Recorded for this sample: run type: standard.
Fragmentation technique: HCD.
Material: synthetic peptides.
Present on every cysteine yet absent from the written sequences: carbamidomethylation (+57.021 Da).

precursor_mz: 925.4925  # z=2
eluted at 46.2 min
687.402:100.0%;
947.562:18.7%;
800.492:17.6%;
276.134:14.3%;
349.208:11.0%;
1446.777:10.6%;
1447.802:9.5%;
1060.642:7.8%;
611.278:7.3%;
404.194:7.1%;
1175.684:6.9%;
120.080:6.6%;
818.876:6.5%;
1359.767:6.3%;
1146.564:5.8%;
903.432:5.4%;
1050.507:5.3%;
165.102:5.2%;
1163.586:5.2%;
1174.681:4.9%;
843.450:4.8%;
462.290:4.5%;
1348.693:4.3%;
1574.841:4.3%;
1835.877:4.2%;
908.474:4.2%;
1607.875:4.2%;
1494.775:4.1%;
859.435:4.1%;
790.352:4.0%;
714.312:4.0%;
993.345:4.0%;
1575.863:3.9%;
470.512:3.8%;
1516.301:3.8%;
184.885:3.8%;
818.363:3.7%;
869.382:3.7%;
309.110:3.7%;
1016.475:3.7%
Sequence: FQQSGQNLFIPQITTK
Reliability: high
Mods: none | Molecular formula: C84H132N22O25 | Calculated mass: 1848.9734 Da | Intensity explained: 73% | Cleavages seen: 10 of 15 | Order taken from the database: F1-Q2, G5-Q6, P11-Q12, T14-K16
Annotated peaks: 120.080 [immonium F], 276.134 [b2], 349.208 [y3], 404.194 [b3], 462.290 [y4], 687.402 [y6], 790.352 [b7], 800.492 [y7], 843.450 [y15-NH3++], 903.432 [b8], 947.562 [y8], 1050.507 [b9], 1060.642 [y9], 1146.564 [b10-NH3], 1163.586 [b10], 1174.681 [y10], 1175.684 [y10 isotope], 1359.767 [y12], 1446.777 [y13], 1574.841 [y14]